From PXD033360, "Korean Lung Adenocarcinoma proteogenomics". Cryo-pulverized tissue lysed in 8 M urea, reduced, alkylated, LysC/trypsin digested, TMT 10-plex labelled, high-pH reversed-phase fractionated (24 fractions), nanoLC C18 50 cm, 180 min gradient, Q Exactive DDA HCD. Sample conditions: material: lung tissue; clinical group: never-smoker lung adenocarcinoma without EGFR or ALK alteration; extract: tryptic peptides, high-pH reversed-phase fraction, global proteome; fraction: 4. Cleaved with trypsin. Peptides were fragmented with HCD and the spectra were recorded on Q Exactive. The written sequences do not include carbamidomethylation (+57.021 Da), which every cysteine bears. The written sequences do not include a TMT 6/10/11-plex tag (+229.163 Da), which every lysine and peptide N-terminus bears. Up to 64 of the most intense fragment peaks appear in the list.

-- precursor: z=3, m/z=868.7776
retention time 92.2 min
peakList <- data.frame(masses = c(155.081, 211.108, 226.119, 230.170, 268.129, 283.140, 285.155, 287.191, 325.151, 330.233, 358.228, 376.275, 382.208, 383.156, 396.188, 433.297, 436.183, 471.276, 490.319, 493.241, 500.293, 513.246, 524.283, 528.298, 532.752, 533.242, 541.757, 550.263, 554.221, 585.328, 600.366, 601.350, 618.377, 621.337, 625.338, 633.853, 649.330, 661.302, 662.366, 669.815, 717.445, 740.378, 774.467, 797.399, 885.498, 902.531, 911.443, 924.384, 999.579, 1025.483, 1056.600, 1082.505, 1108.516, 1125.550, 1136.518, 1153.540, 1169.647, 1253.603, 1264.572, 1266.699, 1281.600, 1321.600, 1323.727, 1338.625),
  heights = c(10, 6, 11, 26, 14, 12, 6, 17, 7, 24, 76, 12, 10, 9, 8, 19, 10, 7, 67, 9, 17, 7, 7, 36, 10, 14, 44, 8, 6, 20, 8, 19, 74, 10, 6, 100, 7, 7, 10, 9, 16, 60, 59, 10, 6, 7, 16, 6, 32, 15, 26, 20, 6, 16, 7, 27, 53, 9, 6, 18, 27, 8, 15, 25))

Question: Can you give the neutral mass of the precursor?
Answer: It is 2603.311 Da, since (m/z − 1.00728) × 3 gives that value.

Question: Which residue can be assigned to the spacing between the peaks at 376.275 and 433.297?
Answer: The interval measures 57.022 and matches glycine (G), residue mass 57.021.

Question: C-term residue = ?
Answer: The residue is lysine (K).

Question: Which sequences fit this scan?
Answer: GAP(ox)GPDGNNGAQGPP(ox)GPQGVQGGK
Certainty: good
Competing matches: none

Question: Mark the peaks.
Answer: y1 = 376.275; y2 = 433.297; y3 = 490.319; y4 = 618.377; y5 = 717.445; y6 = 774.467; y7 = 902.531; y8 = 999.579; y8^2 = 500.293; y9 = 1056.600; y10 = 1169.647; y10^2 = 585.328; y11 = 1266.699; y11^2 = 633.853; y12 = 1323.727; y12^2 = 662.366; b1 = 287.191; b2 = 358.228; b3 = 471.276; b4 = 528.298; b6 = 740.378; b7 = 797.399; b8 = 911.443; b9 = 1025.483; b10 = 1082.505; b11 = 1153.540; b12 = 1281.600; b13 = 1338.625; y4-H2O = 600.366; y4-NH3 = 601.350; y7-NH3 = 885.498; b11-NH3 = 1136.518; b12-NH3 = 1264.572; b13-NH3 = 1321.600; a2 = 330.233; a11 = 1125.550; a12 = 1253.603; int. GP = 155.081; int. PP(ox) = 211.108; int. PQ = 226.119; int. P(ox)GP = 268.129; int. QGP = 283.140; int. QGV = 285.155; int. GPP(ox)G = 325.151; int. PQGV = 382.208; int. P(ox)GPD = 383.156; int. QGPP(ox) = 396.188; int. PP(ox)GPQ = 493.241; int. PP(ox)GPQG = 550.263; int. P(ox)GPDGN = 554.221; intact tag = 230.170

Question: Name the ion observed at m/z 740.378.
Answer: The identity of the m/z 740.378 peak is b6: the first 6 residues (GAPGPD), charge 1+.